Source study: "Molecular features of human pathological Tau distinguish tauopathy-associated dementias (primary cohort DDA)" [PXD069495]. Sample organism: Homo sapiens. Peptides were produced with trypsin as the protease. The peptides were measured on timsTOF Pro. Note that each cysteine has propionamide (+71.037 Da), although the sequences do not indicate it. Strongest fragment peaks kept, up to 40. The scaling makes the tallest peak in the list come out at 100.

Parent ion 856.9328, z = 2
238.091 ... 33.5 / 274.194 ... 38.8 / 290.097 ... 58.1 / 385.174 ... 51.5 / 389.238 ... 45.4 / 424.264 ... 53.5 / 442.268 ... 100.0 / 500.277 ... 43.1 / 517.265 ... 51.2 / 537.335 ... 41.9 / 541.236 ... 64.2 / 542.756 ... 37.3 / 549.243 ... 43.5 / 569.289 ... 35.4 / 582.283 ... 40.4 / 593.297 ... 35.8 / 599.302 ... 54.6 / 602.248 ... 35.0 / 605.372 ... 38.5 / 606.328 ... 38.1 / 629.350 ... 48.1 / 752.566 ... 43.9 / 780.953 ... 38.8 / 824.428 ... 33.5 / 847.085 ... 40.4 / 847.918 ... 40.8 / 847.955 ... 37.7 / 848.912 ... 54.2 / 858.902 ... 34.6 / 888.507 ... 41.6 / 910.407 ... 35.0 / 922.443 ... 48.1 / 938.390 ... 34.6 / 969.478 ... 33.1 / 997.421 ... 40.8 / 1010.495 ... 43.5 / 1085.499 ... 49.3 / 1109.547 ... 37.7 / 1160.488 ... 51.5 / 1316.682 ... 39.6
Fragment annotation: 290.097 [b3], 599.302 [y9^2], 385.174 [b4-18], 629.350 [b6], 389.238 [y3], 847.918 [precursor-18^2], 542.756 [y8^2], 969.478 [y7]
Suggested sequence: SDSLILDHQWELEK, 90%
PTMs: none
Matched intensity: 21%
Protein match: Kinesin-like protein KIF1A (KIF1A, Q12756)
Protein positions: 1368-1381
Organism: Homo sapiens
Stretches of unproven order: S1-S3, H8-E11, L12-K14